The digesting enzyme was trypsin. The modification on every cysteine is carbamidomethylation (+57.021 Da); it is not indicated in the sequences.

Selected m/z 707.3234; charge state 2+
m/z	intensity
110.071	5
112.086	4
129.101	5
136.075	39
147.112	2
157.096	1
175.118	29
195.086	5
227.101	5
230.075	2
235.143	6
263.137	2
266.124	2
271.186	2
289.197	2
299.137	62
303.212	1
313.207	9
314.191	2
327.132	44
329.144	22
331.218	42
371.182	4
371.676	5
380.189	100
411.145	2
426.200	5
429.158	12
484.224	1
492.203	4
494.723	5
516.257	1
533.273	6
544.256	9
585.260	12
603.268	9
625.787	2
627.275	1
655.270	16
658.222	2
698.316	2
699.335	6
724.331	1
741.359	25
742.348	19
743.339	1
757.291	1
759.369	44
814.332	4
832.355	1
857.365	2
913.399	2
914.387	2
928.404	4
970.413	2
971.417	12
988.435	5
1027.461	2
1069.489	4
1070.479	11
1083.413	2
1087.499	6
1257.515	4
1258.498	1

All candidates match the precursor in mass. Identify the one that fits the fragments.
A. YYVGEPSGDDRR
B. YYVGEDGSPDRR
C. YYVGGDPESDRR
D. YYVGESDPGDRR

YYVGGDPESDRR (C).

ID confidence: 99%
Annotated peaks:
380.189  y6^2
299.137  a2
327.132  b2
759.369  y6
331.218  y2
136.075  immonium Y
175.118  y1
741.359  y6-H2O
329.144  int(VGGD)
742.348  y6-NH3
655.270  b6
971.417  y9-NH3
585.260  int(PESDR)
429.158  int(DPES)
1070.479  y10-NH3
313.207  y2-H2O
544.256  y10^2
533.273  y4
1087.499  y10
235.143  int(YV-CO)
129.101  int(VG-CO)
371.676  y6-NH3^2
227.101  int(PE)
988.435  y9
494.723  y9^2
426.200  b3
1069.489  y10-H2O
112.086  immonium R-NH3
371.182  y6-H2O^2
698.316  parent-H2O^2
230.075  int(GGD)
625.787  y11^2
1083.413  b10
263.137  int(YV)
314.191  y2-NH3
914.387  y8-NH3
857.365  y7-NH3
913.399  y8-H2O
627.275  a6
157.096  int(VG)